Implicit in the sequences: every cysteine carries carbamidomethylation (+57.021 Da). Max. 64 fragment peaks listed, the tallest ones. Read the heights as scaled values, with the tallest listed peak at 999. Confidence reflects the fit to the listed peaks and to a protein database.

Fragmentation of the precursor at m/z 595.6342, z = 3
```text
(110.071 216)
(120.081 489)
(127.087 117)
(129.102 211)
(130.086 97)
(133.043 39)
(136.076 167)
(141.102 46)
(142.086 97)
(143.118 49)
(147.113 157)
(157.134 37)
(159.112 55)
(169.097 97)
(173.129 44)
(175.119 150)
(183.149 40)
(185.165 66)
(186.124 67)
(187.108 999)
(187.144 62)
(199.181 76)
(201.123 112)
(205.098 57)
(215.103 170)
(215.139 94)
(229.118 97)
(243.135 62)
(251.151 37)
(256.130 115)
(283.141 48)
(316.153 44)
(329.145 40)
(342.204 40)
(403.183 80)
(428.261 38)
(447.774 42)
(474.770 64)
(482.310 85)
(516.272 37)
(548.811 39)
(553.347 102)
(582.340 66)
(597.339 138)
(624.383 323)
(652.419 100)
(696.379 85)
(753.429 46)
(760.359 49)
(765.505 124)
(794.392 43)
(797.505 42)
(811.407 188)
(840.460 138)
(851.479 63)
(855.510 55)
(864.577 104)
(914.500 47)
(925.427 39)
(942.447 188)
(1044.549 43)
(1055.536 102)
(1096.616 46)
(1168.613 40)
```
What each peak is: y1-H2O = 129.102, y1-NH3 = 130.086, immonium Y = 136.076, y1 = 147.113, y2-H2O = 186.124, y2-NH3 = 187.108, y5^2 = 256.130, y8-NH3 = 925.427, y8 = 942.447, y9 = 1055.536
Best candidate: QAVMNSVLRQM(+15.99)SYGGK [70%] or DVSSVELLMNNHQGIK via the M+1 peak [5%]
Observed mass: 1783.881 Da

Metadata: Sample: Oryctolagus cuniculus. Digestion of the proteins employed trypsin. Measurements were performed with Orbitrap Exploris 240 as the instrument.